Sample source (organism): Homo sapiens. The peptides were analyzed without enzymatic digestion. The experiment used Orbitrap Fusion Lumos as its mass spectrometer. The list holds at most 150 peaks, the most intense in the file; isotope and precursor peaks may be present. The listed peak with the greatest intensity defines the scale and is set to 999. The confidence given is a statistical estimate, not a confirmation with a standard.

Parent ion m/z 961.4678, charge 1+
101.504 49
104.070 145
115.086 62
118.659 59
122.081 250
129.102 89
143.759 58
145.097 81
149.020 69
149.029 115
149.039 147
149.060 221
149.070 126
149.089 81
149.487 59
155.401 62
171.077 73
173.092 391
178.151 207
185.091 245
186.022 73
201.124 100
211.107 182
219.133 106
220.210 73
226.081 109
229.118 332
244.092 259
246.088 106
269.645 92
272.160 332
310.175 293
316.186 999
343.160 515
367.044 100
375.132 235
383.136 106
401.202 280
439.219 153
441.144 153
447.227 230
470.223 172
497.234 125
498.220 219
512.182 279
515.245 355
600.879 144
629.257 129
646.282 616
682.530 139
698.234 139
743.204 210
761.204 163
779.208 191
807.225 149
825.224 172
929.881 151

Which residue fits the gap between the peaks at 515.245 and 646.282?
The residue mass of methionine (M) is 131.040, which matches the gap of 131.037.

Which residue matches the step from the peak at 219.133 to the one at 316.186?
With a residue mass of 97.053, proline (P) matches the gap of 97.053.

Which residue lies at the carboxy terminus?
Leucine or isoleucine, written L/I.

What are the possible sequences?
TAVENMPSL (99%)

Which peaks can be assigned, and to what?
219.133 [y2], 316.186 [y3], 447.227 [y4], 173.092 [b2], 272.160 [b3], 401.202 [b4], 515.245 [b5], 646.282 [b6], 201.124 [y2-H2O], 497.234 [b5-H2O], 498.220 [b5-NH3], 629.257 [b6-NH3], 145.097 [a2], 343.160 [int. VEN], 375.132 [int. ENM]

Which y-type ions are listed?
y2, y3 and y4.

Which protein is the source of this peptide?
Fatty acid synthase (FASN, P49327), residues 1230 to 1238.

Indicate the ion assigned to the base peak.
m/z 316.186 is identified as y3, representing the last 3 residues (PSL), charge 1+.